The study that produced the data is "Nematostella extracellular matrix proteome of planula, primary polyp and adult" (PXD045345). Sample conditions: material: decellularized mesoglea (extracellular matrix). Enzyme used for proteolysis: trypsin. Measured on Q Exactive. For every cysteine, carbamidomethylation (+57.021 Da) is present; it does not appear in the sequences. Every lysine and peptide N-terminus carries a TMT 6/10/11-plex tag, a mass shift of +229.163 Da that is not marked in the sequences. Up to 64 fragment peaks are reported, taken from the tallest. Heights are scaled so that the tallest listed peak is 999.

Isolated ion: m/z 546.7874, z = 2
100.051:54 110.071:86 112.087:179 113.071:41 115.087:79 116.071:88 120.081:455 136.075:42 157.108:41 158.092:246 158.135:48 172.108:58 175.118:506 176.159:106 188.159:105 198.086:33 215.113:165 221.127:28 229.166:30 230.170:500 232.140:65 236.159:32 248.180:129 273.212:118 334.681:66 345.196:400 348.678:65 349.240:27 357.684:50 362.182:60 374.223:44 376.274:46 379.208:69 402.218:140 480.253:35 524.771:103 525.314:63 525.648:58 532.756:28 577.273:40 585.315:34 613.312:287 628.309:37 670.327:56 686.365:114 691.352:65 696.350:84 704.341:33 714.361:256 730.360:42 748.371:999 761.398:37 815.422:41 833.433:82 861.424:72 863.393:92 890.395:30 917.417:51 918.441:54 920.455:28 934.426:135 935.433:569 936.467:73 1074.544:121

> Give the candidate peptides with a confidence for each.
DGPNTFGR [99%]

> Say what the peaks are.
175.118 is y1; 232.140 is y2; 379.208 is y3; 480.253 is y4; 691.352 is y6; 748.371 is y7; 345.196 is b1; 402.218 is b2; 613.312 is b4; 714.361 is b5; 861.424 is b6; 918.441 is b7; 157.108 is y1-18; 158.092 is y1-17; 215.113 is y2-17; 362.182 is y3-17; 577.273 is y5-17; 730.360 is y7-18; 696.350 is b5-18; 374.223 is a2; 585.315 is a4; 686.365 is a5; 833.433 is a6; 112.087 is immonium R-17; 120.081 is immonium F; 230.170 is cleaved tag